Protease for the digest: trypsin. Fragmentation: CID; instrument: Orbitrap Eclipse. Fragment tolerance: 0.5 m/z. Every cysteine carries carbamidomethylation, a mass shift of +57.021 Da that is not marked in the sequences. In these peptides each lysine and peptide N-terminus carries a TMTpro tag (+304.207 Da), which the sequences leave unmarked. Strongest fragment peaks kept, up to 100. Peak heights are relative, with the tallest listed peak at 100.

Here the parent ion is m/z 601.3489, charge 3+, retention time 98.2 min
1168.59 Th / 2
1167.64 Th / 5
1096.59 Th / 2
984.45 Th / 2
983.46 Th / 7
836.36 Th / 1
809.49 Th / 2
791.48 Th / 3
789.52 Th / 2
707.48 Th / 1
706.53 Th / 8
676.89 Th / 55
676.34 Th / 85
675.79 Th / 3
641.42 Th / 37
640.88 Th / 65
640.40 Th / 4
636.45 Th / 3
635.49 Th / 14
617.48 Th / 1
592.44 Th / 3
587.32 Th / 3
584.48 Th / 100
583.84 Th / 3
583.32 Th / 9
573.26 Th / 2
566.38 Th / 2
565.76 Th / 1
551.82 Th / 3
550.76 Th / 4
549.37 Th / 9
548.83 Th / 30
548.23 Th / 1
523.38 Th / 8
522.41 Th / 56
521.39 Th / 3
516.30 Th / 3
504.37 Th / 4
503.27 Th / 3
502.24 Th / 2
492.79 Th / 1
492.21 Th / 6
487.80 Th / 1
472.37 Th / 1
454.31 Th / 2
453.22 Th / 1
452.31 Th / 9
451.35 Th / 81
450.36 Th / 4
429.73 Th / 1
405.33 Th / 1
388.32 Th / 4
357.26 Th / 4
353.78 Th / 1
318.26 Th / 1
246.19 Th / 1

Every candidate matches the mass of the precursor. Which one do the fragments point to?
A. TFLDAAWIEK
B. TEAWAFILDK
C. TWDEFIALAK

Choose C, TWDEFIALAK. For the b and y ions, the match counts are 1 for A, 2 for B and 12 for C.

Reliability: confident
Fragment annotation:
- 451.35: y1
- 522.41: y2
- 635.49: y3
- 706.53: y4
- 592.44: b2
- 983.46: b5
- 492.21: b5++
- 1096.59: b6
- 1167.64: b7
- 584.48: b7++
- 640.88: b8++
- 676.34: b9++
- 504.37: y2-H2O
- 548.83: b6++ or y7++
- 452.31: y1 M+1
- 523.38: y2 M+1
- 636.45: y3 M+1
- 984.45: b5 M+1
- 1168.59: b7 M+1